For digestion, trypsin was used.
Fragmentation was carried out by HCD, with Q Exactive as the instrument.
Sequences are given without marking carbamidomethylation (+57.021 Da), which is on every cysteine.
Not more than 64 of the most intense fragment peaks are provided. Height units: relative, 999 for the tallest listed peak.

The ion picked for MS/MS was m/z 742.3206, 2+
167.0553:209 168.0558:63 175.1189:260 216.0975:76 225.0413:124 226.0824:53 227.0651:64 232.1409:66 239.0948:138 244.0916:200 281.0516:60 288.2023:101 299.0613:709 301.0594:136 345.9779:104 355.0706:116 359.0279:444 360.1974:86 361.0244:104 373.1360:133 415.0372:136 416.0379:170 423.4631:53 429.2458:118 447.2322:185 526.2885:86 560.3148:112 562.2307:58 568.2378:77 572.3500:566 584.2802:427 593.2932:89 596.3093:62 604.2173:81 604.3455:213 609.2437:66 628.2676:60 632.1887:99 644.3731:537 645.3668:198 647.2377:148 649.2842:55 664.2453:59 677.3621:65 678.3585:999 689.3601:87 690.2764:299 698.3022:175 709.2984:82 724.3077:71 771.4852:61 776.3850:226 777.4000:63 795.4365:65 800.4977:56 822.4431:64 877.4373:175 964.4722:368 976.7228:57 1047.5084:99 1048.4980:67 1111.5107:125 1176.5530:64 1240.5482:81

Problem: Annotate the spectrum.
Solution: y10 (964.4722), y1 (175.1189), y8 (776.3850), b2 (244.0916), y5 (447.2322), y9 (877.4373), b3 (373.1360), y11 (1111.5107), y6 (560.3148), y11-CH4SO (1047.5084), y7 (689.3601), y4 (360.1974), y12 (1240.5482), a2 (216.0975), b2-NH3 (227.0651), y12-CH4SO (1176.5530), b2-H2O (226.0824)

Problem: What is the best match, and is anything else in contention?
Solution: NEEM(+15.99)STSELSGGAR
P(correct): 0.99

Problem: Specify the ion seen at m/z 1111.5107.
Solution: m/z 1111.5107 is labelled y11, which refers to the last 11 residues (MSTSELSGGAR), charge 1+.